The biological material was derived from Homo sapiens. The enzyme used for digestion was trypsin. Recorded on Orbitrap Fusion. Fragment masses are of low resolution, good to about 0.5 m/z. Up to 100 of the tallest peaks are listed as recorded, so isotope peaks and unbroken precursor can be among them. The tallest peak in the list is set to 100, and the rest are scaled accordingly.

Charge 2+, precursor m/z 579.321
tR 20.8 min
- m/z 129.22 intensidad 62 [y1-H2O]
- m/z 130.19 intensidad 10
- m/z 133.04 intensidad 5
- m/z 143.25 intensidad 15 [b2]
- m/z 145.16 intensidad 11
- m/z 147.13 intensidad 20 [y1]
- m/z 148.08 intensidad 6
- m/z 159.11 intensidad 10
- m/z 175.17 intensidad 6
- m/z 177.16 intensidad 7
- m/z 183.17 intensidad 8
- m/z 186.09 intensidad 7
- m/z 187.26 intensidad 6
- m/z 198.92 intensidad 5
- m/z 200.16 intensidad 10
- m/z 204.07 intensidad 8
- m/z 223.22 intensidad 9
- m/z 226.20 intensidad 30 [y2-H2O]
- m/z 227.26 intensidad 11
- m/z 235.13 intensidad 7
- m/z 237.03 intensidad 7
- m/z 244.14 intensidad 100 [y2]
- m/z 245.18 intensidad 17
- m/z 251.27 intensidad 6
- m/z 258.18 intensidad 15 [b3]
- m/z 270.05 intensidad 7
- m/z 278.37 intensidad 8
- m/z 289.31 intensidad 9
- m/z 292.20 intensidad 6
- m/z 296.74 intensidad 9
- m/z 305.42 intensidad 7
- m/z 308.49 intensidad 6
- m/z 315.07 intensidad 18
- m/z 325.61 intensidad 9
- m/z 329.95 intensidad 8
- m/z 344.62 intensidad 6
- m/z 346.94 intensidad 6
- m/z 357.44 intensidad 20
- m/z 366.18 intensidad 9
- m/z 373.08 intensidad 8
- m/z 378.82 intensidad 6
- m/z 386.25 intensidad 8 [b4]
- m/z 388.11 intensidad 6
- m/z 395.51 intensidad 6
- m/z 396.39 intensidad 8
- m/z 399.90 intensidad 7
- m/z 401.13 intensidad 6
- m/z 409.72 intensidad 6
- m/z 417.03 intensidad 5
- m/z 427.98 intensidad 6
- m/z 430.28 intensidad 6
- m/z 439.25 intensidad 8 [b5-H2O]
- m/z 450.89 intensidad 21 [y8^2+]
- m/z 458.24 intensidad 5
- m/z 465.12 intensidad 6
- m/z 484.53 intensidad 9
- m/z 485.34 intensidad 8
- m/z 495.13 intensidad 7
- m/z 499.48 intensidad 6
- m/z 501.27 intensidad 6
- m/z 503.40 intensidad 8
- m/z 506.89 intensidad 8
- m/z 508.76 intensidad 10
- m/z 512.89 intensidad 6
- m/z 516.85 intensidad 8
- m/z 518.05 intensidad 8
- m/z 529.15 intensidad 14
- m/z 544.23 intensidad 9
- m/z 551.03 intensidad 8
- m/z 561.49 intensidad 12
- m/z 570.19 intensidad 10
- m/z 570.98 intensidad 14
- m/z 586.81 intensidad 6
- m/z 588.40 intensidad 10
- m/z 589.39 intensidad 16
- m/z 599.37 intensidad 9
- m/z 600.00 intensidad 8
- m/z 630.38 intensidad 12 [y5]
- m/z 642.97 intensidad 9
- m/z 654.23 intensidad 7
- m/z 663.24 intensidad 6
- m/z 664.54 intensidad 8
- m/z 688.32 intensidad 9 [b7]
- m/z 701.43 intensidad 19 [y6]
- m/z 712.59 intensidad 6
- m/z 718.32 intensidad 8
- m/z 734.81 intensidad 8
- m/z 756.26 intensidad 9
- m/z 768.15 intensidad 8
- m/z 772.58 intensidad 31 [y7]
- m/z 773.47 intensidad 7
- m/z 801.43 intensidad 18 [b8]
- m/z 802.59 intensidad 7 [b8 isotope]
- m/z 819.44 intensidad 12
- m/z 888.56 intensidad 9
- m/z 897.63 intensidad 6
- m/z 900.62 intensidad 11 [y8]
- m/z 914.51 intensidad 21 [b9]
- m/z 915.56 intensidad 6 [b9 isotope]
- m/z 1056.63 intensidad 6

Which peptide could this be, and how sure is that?
#1 AADKAAC(cam)LLPK (prob. 99%)

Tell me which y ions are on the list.
y1, y2, y5, y6, y7 and y8.

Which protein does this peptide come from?
Albumin (ALB, P02768), residues 195 to 205.

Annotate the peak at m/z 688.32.
m/z 688.32, ion b7, the first 7 residues (AADKAAC), charge 1+.

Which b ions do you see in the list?
b2, b3, b4, b7, b8 and b9.